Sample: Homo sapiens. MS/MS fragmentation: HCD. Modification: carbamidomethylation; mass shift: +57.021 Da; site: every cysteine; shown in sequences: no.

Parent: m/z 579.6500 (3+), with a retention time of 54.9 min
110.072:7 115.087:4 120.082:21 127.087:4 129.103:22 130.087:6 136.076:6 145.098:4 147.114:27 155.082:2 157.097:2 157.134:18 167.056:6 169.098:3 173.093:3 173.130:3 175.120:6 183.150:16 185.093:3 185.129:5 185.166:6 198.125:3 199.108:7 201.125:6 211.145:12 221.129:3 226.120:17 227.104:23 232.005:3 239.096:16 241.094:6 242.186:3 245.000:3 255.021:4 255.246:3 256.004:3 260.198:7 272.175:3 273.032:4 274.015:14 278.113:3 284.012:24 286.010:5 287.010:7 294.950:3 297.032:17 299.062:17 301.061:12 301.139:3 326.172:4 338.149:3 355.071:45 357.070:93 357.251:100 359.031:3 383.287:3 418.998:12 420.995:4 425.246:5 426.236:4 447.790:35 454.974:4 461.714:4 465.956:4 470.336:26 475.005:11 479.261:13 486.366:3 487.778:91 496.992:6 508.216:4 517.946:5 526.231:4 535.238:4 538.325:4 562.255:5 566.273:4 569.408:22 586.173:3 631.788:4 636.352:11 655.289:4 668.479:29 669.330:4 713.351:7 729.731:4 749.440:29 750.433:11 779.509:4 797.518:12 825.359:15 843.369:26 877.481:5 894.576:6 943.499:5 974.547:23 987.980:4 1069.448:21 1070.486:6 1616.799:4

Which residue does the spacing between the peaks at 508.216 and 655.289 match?
Measured gap 147.073 versus residue mass 147.068: a match to phenylalanine (F).

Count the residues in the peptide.
It has 16 residues.

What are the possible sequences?
GPSQ[Deamidated]HFTSPEVVIPLK - 99%

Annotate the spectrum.
110.072 imm. H; 120.082 imm. F; 127.087 a2; 129.103 y1-H2O; 130.087 y1-NH3; 147.114 y1; 155.082 b2; 242.186 y2-H2O; 260.198 y2; 326.172 int. PEV; 357.251 y3; 425.246 int. PEVV; 447.790 y8(2+); 461.714 b9-H2O(2+); 470.336 y4; 508.216 b5; 526.231 b10-H2O(2+); 535.238 b10(2+); 538.325 int. PEVVI; 569.408 y5; 655.289 b6; 668.479 y6; 779.509 y7-H2O; 797.518 y7; 825.359 b8-H2O; 843.369 b8; 894.576 y8; 1069.448 b10

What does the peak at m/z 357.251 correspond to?
What appears at m/z 357.251 is y3, namely the last 3 residues (PLK), charge 1+.

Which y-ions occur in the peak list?
y1, y2, y3, y4, y5, y6, y7 and y8.

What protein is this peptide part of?
Disintegrin and metalloproteinase domain-containing protein 21 (ADAM21, Q9UKJ8), residues 32 to 47.